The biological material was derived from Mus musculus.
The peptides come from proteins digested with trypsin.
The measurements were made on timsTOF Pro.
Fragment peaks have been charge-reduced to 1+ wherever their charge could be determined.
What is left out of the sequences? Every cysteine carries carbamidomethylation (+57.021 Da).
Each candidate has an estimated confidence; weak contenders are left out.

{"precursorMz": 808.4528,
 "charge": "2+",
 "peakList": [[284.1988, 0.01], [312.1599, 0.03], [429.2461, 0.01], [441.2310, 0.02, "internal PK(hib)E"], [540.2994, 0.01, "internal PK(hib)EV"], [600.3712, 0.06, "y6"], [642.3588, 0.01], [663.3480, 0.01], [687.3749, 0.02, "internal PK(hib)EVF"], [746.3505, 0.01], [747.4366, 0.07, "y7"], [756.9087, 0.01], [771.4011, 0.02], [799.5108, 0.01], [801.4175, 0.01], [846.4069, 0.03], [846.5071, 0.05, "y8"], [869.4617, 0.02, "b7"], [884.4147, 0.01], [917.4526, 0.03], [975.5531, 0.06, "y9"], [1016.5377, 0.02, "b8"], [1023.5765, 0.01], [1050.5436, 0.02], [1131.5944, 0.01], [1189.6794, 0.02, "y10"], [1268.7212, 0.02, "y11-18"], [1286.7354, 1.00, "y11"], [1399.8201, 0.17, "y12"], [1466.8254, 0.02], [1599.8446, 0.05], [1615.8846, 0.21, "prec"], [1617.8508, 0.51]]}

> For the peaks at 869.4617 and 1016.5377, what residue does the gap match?
Gap 147.0760: phenylalanine (F), residue mass 147.0684.

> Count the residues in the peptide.
Length: 14 residues.

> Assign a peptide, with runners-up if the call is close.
{"DTLPK(hib)EVFPTLAAK": 0.90}

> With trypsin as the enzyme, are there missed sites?
No missed cleavages.

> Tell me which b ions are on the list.
b7 and b8.